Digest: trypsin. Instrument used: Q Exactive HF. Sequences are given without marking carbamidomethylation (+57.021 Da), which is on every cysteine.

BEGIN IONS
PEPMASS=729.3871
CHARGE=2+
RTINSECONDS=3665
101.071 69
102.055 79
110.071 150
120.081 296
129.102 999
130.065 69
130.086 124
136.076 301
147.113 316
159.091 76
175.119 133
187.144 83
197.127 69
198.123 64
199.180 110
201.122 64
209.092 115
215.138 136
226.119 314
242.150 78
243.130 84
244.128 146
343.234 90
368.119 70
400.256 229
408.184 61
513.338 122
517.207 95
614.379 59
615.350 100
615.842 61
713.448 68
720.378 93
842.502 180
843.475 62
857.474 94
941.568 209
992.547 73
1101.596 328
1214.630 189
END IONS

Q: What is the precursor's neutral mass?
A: 1456.760 Da, which is the difference m/z − 1.00728 multiplied by 2.

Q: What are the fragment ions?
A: {"147.113": "y1+ +K", "343.234": "y3+ +PV", "400.256": "y4+ +G", "513.338": "y5+ +L", "713.448": "y7+ +TV", "842.502": "y8+ +E", "941.568": "y9+ +V", "1101.596": "y10+ +C", "615.350": "y11++ +K", "517.207": "b4+", "129.102": "y1-H2O+", "130.086": "y1-NH3+", "720.378": "p-H2O++", "102.055": "imm(E)"}

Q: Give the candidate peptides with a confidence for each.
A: (+42.01)-ADKCVETVLGPVK
Reliability: 99%

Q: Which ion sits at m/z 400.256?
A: The peak at m/z 400.256 belongs to y4+, i.e. the last 4 residues (GPVK), charge 1+.

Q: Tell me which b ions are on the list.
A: b4.

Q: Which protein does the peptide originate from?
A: Parathion hydrolase-related protein (A0A7M7HHF5), residues 2 to 14.

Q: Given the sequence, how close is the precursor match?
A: Theoretical m/z = 729.3871, thus error = +0.1 ppm.